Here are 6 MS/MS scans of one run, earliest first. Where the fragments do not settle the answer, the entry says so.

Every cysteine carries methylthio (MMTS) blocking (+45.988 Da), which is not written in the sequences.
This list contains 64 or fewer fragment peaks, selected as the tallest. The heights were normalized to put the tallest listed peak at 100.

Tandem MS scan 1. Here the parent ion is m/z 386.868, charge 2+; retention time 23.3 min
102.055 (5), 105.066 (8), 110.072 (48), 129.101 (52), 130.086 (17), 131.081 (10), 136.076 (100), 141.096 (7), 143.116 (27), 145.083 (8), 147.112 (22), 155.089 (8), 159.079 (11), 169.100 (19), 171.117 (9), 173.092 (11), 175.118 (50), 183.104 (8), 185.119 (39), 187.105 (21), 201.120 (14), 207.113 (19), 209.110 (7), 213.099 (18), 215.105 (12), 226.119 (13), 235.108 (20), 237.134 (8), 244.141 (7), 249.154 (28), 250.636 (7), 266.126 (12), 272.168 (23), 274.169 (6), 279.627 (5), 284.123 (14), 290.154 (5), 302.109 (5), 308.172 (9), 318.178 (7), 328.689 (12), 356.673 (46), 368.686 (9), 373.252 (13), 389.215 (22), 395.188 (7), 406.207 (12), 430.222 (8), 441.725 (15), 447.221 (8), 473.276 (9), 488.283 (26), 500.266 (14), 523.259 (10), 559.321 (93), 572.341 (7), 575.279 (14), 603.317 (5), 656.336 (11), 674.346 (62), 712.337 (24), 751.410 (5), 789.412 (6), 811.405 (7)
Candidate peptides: none found
Several fragments fit a peptide of similar m/z: LYAVHQEGNK, 3+, precursor 386.87. Ions: y1 = 147.112, y3 = 318.178, y4 = 447.221, y5 = 575.279, y6 = 712.337, y7 = 811.405

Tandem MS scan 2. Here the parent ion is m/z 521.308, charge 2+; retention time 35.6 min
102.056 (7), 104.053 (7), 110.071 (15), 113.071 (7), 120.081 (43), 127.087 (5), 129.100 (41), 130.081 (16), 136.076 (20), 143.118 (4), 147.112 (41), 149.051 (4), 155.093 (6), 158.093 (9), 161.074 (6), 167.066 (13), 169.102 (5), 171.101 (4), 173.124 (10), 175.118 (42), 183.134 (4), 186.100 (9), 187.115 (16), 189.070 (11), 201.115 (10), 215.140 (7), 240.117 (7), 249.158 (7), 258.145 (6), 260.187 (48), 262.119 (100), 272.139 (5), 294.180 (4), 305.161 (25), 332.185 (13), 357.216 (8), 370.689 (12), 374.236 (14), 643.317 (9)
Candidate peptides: not identified

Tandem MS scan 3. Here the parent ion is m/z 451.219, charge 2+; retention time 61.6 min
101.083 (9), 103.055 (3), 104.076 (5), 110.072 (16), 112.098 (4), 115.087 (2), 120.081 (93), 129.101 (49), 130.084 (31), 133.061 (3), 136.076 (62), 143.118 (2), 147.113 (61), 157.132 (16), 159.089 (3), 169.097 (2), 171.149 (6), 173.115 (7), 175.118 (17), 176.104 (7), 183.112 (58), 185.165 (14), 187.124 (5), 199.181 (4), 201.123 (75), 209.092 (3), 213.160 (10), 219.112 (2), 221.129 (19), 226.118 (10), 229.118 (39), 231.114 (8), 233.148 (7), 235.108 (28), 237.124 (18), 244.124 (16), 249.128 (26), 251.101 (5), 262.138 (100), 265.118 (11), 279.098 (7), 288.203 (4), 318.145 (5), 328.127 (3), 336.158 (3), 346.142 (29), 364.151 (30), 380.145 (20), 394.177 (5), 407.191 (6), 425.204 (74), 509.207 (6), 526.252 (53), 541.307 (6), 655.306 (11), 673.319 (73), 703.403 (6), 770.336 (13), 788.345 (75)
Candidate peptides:
#1 LDFTYDK (0.98)
Monoisotopic mass: 900.4229 Da | Explained intensity: 73%
Peak identities:
101.083 9 unassigned
103.055 3 unassigned
104.076 5 unassigned
110.072 16 unassigned
112.098 4 unassigned
115.087 2 unassigned
120.081 93 immonium F
129.101 49 y1-H2O
130.084 31 y1-NH3
133.061 3 unassigned
136.076 62 immonium Y
143.118 2 unassigned
147.113 61 y1
157.132 16 unassigned
159.089 3 unassigned
169.097 2 unassigned
171.149 6 unassigned
173.115 7 unassigned
175.118 17 unassigned
176.104 7 unassigned
183.112 58 unassigned
185.165 14 unassigned
187.124 5 unassigned
199.181 4 unassigned
201.123 75 a2
209.092 3 unassigned
213.160 10 unassigned
219.112 2 unassigned
221.129 19 unassigned
226.118 10 unassigned
229.118 39 b2
231.114 8 unassigned
233.148 7 unassigned
235.108 28 unassigned
237.124 18 int. TY-CO
244.124 16 unassigned
249.128 26 unassigned
251.101 5 int. YD-CO
262.138 100 y2
265.118 11 int. TY
279.098 7 int. YD
288.203 4 unassigned
318.145 5 unassigned
328.127 3 unassigned
336.158 3 unassigned
346.142 29 int. DFT-H2O
364.151 30 int. DFT
380.145 20 int. TYD
394.177 5 unassigned
407.191 6 y3-H2O
425.204 74 y3
509.207 6 unassigned
526.252 53 y4
541.307 6 unassigned
655.306 11 y5-H2O
673.319 73 y5
703.403 6 unassigned
770.336 13 y6-H2O
788.345 75 y6

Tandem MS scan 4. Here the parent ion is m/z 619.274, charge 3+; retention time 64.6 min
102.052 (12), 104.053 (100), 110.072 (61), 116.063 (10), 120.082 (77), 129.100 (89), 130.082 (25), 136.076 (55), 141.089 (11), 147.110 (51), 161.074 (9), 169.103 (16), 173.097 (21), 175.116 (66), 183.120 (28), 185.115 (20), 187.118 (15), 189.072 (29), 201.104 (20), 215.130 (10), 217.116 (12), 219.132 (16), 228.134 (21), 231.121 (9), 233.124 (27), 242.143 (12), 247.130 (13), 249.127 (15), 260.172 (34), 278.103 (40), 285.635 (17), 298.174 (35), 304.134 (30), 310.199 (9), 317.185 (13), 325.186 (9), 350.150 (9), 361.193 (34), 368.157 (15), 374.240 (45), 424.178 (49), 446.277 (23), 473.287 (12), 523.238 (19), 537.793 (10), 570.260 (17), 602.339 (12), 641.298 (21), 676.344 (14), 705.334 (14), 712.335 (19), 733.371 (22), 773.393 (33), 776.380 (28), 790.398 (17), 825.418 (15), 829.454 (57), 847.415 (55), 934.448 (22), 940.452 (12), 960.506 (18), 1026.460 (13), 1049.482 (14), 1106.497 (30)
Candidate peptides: no reliable match

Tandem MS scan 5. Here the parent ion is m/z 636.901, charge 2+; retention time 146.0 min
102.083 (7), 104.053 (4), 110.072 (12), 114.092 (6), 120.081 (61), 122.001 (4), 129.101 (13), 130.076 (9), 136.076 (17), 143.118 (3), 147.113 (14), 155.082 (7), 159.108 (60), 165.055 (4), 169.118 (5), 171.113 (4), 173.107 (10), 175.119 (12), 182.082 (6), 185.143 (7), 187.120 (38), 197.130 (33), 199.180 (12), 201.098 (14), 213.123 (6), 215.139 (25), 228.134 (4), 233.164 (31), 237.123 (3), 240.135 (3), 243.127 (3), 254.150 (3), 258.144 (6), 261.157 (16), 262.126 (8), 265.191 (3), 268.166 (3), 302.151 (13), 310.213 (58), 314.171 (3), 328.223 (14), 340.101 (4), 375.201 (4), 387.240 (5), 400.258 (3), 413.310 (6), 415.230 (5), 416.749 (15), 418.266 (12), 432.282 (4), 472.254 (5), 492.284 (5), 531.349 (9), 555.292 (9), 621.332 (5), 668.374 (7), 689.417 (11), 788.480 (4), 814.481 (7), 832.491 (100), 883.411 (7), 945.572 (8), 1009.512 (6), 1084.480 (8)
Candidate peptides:
#1 LTLIPGFIGTLK (0.95)
Monoisotopic mass: 1271.7853 Da | Explained intensity: 57%
Peak identities:
102.083 7 unassigned
104.053 4 unassigned
110.072 12 unassigned
114.092 6 unassigned
120.081 61 immonium F
122.001 4 unassigned
129.101 13 y1-H2O
130.076 9 unassigned
136.076 17 unassigned
143.118 3 int. IG-CO
147.113 14 y1
155.082 7 int. PG
159.108 60 unassigned
165.055 4 unassigned
169.118 5 unassigned
171.113 4 int. IG
173.107 10 unassigned
175.119 12 unassigned
182.082 6 unassigned
185.143 7 unassigned
187.120 38 unassigned
197.130 33 b2-H2O
199.180 12 unassigned
201.098 14 unassigned
213.123 6 unassigned
215.139 25 b2
228.134 4 unassigned
233.164 31 int. FI-CO
237.123 3 unassigned
240.135 3 unassigned
243.127 3 unassigned
254.150 3 unassigned
258.144 6 unassigned
261.157 16 int. FI
262.126 8 unassigned
265.191 3 unassigned
268.166 3 int. IPG
302.151 13 int. PGF
310.213 58 b3-H2O
314.171 3 unassigned
328.223 14 b3
340.101 4 unassigned
375.201 4 int. GFIG
387.240 5 unassigned
400.258 3 y4-H2O
413.310 6 unassigned
415.230 5 int. IPGF
416.749 15 y8^2
418.266 12 y4
432.282 4 unassigned
472.254 5 int. PGFIG
492.284 5 unassigned
531.349 9 y5
555.292 9 unassigned
621.332 5 unassigned
668.374 7 unassigned
689.417 11 unassigned
788.480 4 unassigned
814.481 7 y8-H2O
832.491 100 y8
883.411 7 unassigned
945.572 8 y9
1009.512 6 unassigned
1084.480 8 unassigned

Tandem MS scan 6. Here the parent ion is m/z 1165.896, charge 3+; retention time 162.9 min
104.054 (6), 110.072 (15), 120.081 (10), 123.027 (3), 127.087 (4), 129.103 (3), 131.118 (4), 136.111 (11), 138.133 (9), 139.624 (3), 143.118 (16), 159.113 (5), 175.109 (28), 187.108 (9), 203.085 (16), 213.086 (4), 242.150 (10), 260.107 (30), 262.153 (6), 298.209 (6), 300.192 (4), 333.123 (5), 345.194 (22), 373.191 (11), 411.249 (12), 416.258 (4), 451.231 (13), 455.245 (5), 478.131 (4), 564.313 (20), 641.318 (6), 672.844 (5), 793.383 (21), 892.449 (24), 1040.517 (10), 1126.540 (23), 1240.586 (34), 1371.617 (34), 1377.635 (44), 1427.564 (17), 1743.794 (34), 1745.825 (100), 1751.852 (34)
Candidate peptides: no confident match

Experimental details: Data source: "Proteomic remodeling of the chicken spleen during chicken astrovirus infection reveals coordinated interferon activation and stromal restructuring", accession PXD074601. organism=Gallus gallus. Recorded for this sample: strain: specific-pathogen-free White Leghorn; material: spleen; time: 4 days post-infection. The protease used was trypsin. Source instrument: Q Exactive.